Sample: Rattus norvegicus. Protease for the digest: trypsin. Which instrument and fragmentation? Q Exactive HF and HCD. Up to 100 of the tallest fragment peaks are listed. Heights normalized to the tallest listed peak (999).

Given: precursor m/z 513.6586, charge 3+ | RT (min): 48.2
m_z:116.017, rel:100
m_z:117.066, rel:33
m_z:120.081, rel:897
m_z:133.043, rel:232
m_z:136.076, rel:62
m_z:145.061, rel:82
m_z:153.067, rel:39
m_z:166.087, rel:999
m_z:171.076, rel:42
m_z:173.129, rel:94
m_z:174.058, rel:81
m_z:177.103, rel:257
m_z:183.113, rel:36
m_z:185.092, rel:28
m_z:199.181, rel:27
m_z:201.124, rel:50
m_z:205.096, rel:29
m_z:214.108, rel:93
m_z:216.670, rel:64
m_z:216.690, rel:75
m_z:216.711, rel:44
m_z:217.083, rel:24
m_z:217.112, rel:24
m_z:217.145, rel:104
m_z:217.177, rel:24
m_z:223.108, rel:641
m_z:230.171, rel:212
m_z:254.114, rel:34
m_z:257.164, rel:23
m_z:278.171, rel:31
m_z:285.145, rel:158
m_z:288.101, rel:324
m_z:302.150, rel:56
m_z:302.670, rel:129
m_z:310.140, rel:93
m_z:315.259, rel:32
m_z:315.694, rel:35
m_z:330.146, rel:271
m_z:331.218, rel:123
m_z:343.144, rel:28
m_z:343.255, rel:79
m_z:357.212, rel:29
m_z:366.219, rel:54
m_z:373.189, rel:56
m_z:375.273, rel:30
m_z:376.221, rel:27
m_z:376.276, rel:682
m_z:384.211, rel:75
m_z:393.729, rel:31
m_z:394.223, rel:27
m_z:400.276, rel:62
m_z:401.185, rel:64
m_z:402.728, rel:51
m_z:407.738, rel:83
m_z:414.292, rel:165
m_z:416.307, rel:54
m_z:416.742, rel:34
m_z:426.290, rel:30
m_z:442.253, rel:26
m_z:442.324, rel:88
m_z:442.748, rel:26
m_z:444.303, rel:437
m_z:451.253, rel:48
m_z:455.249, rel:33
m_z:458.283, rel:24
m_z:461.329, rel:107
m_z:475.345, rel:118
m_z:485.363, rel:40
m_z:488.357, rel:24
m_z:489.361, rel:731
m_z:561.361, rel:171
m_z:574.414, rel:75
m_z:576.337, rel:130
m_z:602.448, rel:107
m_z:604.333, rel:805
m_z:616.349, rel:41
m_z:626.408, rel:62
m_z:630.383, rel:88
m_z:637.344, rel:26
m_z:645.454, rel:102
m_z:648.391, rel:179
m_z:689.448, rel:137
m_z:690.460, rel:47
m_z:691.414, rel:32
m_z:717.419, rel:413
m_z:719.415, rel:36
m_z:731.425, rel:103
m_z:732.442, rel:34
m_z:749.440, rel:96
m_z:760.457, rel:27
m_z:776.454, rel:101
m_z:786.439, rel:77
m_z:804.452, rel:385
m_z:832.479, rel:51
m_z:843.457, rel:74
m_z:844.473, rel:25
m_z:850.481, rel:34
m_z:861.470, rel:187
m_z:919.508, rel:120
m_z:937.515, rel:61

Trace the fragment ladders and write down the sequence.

The precursor at m/z 513.6586, charge 3+, has a neutral mass of 1537.954 Da.

y series, read from the C-terminus, starting from water plus a proton (19.018):
y1 376.276: +357.258 = K(+229.16)
y2 489.361: +113.085 = L/I
y3 602.448: +113.087 = L/I
The gap from the last y ion to the whole peptide (MH+) is 936.51, which corresponds to an open gap

Here is the b series, read from the N-terminus and starting from a proton (1.007):
b1 343.255: +342.248 = L/I with the terminal +229.16
b2 414.292: +71.037 = A
b3 561.361: +147.069 = F
b4 648.391: +87.030 = S
b5 749.440: +101.049 = T
b6 850.481: +101.041 = T
b7 937.515: +87.034 = S
Remaining mass between the last b ion and MH+ - H2O: 583.44 = an open gap

The assignment is [+229.1629]-IAFSTTSLLK[+229.1629], and calculation gives its mass as 1537.949 Da. The ladders do not distinguish L from I.

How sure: 0.99
What each peak is: imm(F) = 120.08, tag ion = 230.17, a1 = 315.26, b1 = 343.26, y1 = 376.28, b2 = 414.29, y2 = 489.36, b3 = 561.36, y3 = 602.45, b4-H2O = 630.38, b4 = 648.39, b5-H2O = 731.43, b5 = 749.44, b6-H2O = 832.48, b6 = 850.48, b7-H2O = 919.51, b7 = 937.52